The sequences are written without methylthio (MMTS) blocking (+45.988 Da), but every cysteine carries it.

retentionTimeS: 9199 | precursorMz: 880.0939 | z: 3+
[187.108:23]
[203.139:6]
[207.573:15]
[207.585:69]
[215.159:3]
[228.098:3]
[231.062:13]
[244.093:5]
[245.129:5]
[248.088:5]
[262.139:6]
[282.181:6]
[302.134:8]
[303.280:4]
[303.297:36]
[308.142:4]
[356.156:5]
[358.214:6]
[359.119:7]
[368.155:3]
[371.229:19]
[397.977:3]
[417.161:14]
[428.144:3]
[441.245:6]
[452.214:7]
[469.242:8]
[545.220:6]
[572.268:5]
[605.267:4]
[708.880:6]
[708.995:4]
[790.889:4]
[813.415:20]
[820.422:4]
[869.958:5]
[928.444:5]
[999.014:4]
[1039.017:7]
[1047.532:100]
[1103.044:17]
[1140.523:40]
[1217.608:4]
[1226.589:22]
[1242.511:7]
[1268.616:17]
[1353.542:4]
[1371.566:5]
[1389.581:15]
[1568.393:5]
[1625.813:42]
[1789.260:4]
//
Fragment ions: 262.139 y2+; 572.268 y4+; 813.415 y6+; 928.444 y7+; 1140.523 y9+; 1268.616 y10+; 1625.813 y13+; 869.958 y14++; 999.014 y17++; 1047.532 y18++; 1226.589 y21++; 187.108 b2+; 302.134 b3+; 417.161 b4+; 545.220 b5+; 1039.017 y18-NH3++; 1103.044 y19-NH3++; 231.062 internal-N(+0.98)D; 244.093 internal-DQ; 245.129 internal-PF; 356.156 internal-PSGN; 358.214 internal-LPF; 359.119 internal-N(+0.98)DQ; 469.242 internal-PSGNL
Proposed peptide: SVN(+0.98)DQPSGNLPFLKPDDIQYFDK
Match probability: 0.99
Modifications: deamidation on N3
Formula: C119H176N28O40
Precursor error: +0.0 ppm
Backbone bonds with an ion: 13 of 22
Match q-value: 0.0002
From protein: Splicing factor 3B subunit 1 (Sf3b1, Q99NB9)
Position in protein: 455-477
Taxon: Mus musculus
Observed mass: 2637.260 Da
Stretches of unproven order: S1-V2, S7-N9, P11-L13, P15-D16, I18-Q19, Y20-F21, D22-K23

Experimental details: Sample organism: Mus musculus. The digestion used trypsin. MS2 fragmentation method: HCD.